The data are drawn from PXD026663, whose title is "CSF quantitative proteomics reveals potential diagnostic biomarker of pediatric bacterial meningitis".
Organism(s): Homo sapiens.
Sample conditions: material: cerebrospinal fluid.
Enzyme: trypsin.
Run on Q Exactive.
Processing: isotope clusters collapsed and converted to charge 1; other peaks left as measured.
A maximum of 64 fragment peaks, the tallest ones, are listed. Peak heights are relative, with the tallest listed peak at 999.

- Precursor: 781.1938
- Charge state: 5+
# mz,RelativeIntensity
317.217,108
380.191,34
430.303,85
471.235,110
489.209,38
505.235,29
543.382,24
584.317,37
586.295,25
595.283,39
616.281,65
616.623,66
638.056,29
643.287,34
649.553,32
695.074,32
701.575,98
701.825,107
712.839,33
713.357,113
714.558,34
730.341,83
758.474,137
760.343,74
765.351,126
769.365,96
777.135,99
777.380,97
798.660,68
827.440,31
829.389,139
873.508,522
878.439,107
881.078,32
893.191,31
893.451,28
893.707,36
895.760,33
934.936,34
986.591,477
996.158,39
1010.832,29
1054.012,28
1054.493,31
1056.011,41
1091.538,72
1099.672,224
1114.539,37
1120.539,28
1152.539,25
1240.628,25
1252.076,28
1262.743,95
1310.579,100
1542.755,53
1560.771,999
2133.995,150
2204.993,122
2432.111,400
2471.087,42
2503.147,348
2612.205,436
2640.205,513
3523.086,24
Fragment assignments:
317.217 → y3 +GLK
430.303 → y4 +L
543.382 → y5 +L
758.474 → y8 +GGT
873.508 → y9 +N[Deamidated]
986.591 → y10 +L
1099.672 → y11 +I
1262.743 → y12 +Y
714.558 → y32^5
471.235 → b4
584.317 → b5 +L
713.357 → b6 +E
1310.579 → b11
2204.993 → b19
1152.539 → b20++ +V
2432.111 → b21 +Q
2503.147 → b22 +A
1252.076 → b22++
2640.205 → b23 +H
1120.539 → b30+++
893.451 → b8-CH4SO
2612.205 → a23
380.191 → HLE internal
Best candidate: SFVHLEPM[Oxidation]SHELPC[Carbamidomethyl]GHTQTVQAHYILN[Deamidated]GGTLLGLK
Chance of being right: 0.70
Alternatives: SFVHLEP[Oxidation]MSHELPC[Carbamidomethyl]GHTQTVQAHYILN[Deamidated]GGTLLGLK, 0.15
The site of the modification is ambiguous.
Protein match: Alpha-2-macroglobulin (A2M, P01023); Taxon: Homo sapiens; Neutral mass: 3900.933 Da